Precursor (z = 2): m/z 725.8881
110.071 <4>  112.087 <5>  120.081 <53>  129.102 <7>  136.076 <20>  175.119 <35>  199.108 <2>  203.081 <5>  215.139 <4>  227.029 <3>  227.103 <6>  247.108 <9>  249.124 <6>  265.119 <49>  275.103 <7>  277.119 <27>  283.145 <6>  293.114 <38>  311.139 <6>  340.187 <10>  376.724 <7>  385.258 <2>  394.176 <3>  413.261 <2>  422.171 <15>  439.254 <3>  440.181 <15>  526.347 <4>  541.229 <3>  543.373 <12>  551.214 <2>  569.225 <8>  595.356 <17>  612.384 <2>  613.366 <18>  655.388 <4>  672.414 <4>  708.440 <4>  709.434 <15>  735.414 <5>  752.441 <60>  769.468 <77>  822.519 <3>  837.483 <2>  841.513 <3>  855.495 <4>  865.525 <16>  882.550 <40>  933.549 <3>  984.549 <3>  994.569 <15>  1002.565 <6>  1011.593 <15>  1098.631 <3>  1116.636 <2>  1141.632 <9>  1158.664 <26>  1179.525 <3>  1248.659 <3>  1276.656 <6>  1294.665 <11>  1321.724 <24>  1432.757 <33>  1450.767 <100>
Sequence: EYFELPELVRR
Estimated confidence: high
Molecular formula: C67H103N17O19
Monoisotopic mass: 1449.7616 Da
Share of listed intensity explained: 83%
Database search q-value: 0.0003
Protein match: BTB/POZ domain-containing protein KCTD12 (KCTD12, Q96CX2)
Peak labels: {"immonium R-NH3": 112.09, "immonium F": 120.08, "immonium Y": 136.08, "y(1)": 175.12, "int. PE-CO": 199.11, "int. PE": 227.10, "int. FE-CO": 249.12, "a(2)": 265.12, "b(2)-H2O": 275.10, "int. FE": 277.12, "int. YF-CO": 283.15, "b(2)": 293.11, "int. YF": 311.14, "int. ELP": 340.19, "y(6)-NH3 2+": 376.72, "y(3)-NH3": 413.26, "b(3)-H2O": 422.17, "int. PELV": 439.25, "b(3)": 440.18, "y(4)-NH3": 526.35, "a(4)": 541.23, "y(4)": 543.37, "b(4)-H2O": 551.21, "b(4)": 569.23, "int. PELVR": 595.36, "y(5)-NH3": 655.39, "y(5)": 672.41, "y(6)-NH3": 752.44, "y(6)": 769.47, "y(7)-NH3": 865.53, "y(7)": 882.55, "y(8)-NH3": 994.57, "y(8)": 1011.59, "y(9)-NH3": 1141.63, "y(9)": 1158.66, "a(10)": 1248.66, "b(10)": 1276.66, "y(10)": 1321.72, "precursor": 1450.77}

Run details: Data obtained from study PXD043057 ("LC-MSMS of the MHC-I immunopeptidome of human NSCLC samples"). The origin of the sample is Homo sapiens. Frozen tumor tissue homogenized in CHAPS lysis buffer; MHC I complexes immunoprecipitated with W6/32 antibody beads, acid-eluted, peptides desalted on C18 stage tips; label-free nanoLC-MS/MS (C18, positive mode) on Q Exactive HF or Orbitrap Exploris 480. Sample details: material: lung tumor tissue; clinical group: non-small cell lung carcinoma; extract: MHC class I immunoprecipitation (W6/32), eluted peptides. Measurement was carried out with no protease digestion.